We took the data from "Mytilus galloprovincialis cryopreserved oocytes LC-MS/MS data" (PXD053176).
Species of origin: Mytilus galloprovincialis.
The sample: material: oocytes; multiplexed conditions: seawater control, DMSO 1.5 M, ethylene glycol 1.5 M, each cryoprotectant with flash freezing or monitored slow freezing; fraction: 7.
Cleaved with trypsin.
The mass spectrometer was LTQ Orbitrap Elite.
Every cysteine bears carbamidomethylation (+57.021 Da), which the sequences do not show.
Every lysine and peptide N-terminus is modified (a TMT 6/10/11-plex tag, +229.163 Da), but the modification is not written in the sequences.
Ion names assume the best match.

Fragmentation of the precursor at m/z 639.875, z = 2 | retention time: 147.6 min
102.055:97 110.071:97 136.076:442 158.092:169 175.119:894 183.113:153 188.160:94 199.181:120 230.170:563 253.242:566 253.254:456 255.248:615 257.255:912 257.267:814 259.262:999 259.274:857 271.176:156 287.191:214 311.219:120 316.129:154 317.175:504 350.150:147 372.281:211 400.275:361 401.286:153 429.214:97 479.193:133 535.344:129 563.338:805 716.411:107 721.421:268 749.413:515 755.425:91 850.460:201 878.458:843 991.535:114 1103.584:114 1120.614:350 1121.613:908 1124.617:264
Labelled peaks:
| m/z | ion |
|---|---|
| 175.119 | y1 +R |
| 401.286 | y3 +LI |
| 716.411 | y5 +WE |
| 287.191 | b1 +G |
| 400.275 | b2 +L |
| 563.338 | b3 +Y |
| 749.413 | b4 +W |
| 878.458 | b5 +E |
| 991.535 | b6 +L |
| 158.092 | y1-NH3 |
| 271.176 | y2-NH3 |
| 372.281 | a2 |
| 535.344 | a3 |
| 721.421 | a4 |
| 850.460 | a5 |
| 429.214 | internal WEL |
| 479.193 | internal YWE |
| 102.055 | immonium E |
| 136.076 | immonium Y |
| 230.170 | tag ion |
Peptide call: GLYWELIR (0.99)
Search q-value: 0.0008 | Measured neutral mass: 1277.735 Da | Residues whose order the peaks leave open: none